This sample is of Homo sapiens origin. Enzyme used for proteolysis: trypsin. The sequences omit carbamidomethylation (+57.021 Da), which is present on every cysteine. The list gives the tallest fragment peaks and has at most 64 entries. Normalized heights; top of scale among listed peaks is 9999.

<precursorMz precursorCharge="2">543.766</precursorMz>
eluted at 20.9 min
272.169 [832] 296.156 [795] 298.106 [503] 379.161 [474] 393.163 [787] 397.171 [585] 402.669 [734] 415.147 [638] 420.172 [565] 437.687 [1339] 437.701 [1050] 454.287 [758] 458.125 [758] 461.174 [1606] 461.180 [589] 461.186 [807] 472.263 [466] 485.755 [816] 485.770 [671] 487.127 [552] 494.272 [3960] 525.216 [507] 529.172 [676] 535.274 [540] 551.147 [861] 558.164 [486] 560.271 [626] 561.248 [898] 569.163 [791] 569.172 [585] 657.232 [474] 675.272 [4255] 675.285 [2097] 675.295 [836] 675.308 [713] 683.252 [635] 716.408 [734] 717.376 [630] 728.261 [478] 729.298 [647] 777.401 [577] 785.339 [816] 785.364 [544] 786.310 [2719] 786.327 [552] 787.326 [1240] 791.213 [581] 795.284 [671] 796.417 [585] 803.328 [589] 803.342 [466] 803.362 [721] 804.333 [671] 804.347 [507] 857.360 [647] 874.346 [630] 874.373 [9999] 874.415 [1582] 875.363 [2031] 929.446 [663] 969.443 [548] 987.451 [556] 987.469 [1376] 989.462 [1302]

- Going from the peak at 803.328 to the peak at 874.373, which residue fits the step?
  Gap: 71.045 | Match: alanine (A) | Residue mass: 71.037

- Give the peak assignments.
  461.18: y3
675.27: y5
803.33: y6
874.37: y7
437.69: y7++
987.45: y8
786.31: y6-NH3
393.16: y6-H2O++
969.44: y8-H2O

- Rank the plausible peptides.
  VLAQDVY[Phospho]AK 99%

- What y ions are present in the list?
  y3, y5, y6, y7 and y8.

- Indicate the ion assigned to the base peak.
  The ion y7 accounts for m/z 874.373: the last 7 residues (AQDVYAK), charge 1+.

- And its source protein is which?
  Gephyrin (GPHN, Q9NQX3), residues 354 to 362.